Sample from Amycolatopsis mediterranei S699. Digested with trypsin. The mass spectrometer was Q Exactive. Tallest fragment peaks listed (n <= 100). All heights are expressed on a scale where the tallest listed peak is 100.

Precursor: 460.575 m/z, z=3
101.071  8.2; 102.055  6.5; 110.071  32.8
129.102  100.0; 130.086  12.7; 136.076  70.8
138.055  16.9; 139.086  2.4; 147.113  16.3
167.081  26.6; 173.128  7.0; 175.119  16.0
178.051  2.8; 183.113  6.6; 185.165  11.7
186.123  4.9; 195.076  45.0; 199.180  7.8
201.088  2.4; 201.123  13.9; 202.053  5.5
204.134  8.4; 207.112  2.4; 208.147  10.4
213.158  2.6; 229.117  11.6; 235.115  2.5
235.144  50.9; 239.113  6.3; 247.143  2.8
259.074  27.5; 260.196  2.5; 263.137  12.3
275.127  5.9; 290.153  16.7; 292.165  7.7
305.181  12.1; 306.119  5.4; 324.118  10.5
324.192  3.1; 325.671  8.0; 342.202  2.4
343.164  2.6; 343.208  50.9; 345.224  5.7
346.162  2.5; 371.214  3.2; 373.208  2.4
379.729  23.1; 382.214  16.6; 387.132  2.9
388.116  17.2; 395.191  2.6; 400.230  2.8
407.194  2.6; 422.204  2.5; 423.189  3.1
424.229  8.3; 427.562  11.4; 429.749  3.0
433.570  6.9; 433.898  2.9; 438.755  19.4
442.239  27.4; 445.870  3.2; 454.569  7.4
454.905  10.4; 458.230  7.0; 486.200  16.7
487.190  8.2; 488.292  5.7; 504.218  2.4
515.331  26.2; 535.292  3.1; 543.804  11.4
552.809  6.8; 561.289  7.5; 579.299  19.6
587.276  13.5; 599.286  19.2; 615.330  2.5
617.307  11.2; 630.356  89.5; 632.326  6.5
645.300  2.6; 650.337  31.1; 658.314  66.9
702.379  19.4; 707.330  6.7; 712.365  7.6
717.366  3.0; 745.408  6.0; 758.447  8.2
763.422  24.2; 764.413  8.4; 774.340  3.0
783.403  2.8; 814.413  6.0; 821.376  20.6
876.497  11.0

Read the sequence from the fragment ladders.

The 3+ precursor ion, m/z 460.575, has neutral mass 1378.703 Da.

y series | from C-terminus | start H2O + H+ (19.018):
y1 147.113: +128.095 = K
y2 204.134: +57.021 = G
y3 305.181: +101.047 = T
y4 442.239: +137.058 = H
y5 579.299: +137.060 = H
y6 650.337: +71.038 = A
y7 763.422: +113.085 = L/I
y8 876.497: +113.075 = L/I
Beyond the last y ion, up to the whole peptide (MH+): 503.21 = an open gap

These steps get as far as [503.21 Da]LLAHHTGK, leaving the gaps open. Each L may be isoleucine.

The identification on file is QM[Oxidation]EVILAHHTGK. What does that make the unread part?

- QM[Oxidation]EV: calculated 503.205, observed 503.21
The peptide's calculated mass is 1378.703 Da.

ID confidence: secure
Assignments: 147.113 [y1] | 204.134 [y2] | 305.181 [y3] | 442.239 [y4] | 579.299 [y5] | 290.153 [y5^2+] | 650.337 [y6] | 325.671 [y6^2+] | 763.422 [y7] | 382.214 [y7^2+] | 876.497 [y8] | 438.755 [y8^2+] | 488.292 [y9^2+] | 552.809 [y10^2+] | 504.218 [b4] | 129.102 [y1-18] | 130.086 [y1-17] | 186.123 [y2-18] | 424.229 [y4-18] | 561.289 [y5-18] | 632.326 [y6-18] | 745.408 [y7-18] | 373.208 [y7-18^2+] | 429.749 [y8-18^2+] | 543.804 [y10-18^2+] | 259.074 [b2-17] | 387.132 [b3-18] | 388.116 [b3-17] | 486.200 [b4-18] | 487.190 [b4-17] | 599.286 [b5-18] | 712.365 [b6-18] | 783.403 [b7-18] | 101.071 [a1] | 454.569 [precursor-18^3+] | 454.905 [precursor-17^3+] | 324.192 [internal EVI-18] | 342.202 [internal EVI] | 346.162 [internal AHH] | 102.055 [imm. E] | 110.071 [imm. H]
Another precursor seems to contribute: YKDGIVAR, 2+, precursor 461.26. Ions: 175.119 [y1] | 292.165 [b2] | 345.224 [y3] | 407.194 [b3] | 515.331 [y5] | 630.356 [y6] | 758.447 [y7]